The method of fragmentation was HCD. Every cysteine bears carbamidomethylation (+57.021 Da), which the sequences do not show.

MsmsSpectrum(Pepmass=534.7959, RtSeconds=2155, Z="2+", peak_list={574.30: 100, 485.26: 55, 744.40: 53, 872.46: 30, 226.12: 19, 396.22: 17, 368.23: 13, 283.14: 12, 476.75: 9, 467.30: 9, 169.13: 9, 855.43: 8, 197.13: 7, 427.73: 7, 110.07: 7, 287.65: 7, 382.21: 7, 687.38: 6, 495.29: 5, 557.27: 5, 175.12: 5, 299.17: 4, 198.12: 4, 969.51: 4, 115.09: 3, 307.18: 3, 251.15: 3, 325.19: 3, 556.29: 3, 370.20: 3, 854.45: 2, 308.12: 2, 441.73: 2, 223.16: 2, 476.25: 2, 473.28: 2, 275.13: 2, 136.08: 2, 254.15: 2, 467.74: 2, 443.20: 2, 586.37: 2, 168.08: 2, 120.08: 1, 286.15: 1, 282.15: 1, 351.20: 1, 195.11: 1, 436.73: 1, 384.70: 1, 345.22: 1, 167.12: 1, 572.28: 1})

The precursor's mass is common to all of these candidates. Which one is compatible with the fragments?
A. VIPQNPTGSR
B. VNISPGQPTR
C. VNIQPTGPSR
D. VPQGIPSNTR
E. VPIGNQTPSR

Best fit: D
Ion types: b and y; matched: 3 for A, 3 for B, 3 for C, 13 for D and 6 for E.

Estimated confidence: near certain
Labelled peaks: 574.30 y5, 485.26 y9^2+, 744.40 y7, 872.46 y8, 226.12 int PQ, 396.22 int PQGI, 283.14 int PQG, 476.75 y9-17^2+, 467.30 a5, 169.13 a2, 855.43 y8-17, 197.13 b2, 427.73 y8-18^2+, 287.65 y5^2+, 382.21 b4, 687.38 y6, 495.29 b5, 557.27 y5-17, 175.12 y1, 299.17 int QGI, 198.12 int PQ-28, 969.51 y9, 307.18 b3-18, 325.19 b3, 556.29 y5-18, 854.45 y8-18, 476.25 y9-18^2+, 436.73 y8^2+